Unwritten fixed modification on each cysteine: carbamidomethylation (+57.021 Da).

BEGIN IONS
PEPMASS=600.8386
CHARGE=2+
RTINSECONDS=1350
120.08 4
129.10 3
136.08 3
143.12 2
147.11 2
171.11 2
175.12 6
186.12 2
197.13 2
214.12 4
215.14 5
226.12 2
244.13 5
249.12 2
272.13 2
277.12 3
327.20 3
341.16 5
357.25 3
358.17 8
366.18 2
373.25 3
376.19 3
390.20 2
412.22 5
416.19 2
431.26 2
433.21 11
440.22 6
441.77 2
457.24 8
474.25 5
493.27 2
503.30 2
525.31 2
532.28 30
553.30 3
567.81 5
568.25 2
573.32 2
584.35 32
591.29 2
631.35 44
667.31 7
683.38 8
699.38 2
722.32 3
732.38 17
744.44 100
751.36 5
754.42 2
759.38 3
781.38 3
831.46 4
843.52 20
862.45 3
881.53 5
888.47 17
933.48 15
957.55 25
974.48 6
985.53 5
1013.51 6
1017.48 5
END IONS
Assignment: SGVNVLVVGSGGR (confidence 0.99)
Mods: none | Formula: C50H89N17O17 | Error: +0.3 ppm | Backbone bonds with an ion: 8 of 12 | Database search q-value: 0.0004 | Source protein: phosphoribosylamine--glycine ligase (PPAR00522_LOCUS16415, A0A7S0VGP5) | Precursor neutral mass: 1199.663 Da | Order taken from the database: S1-V3, S10-G12
Fragment matches: y1 175.12, y4 376.19, y5 433.21, y6 532.28, y7 631.35, y8 744.44, y10 957.55, b3 244.13, b4 358.17, b5 457.24, y3-NH3 272.13, y5-NH3 416.19, b3-H2O 226.12, b5-NH3 440.22, b6-NH3 553.30, VN-CO internal 186.12, VN internal 214.12, NVL internal 327.20

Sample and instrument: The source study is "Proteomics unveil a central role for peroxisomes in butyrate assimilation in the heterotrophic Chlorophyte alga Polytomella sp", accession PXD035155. organism=Polytomella sp. SAG 198.80. Sample details: strain: SAG 198.80; material: cells; medium: HBP medium with butyrate (1 gC/L); time: exponential growth phase. enzyme=trypsin. MS/MS acquired on Q Exactive HF.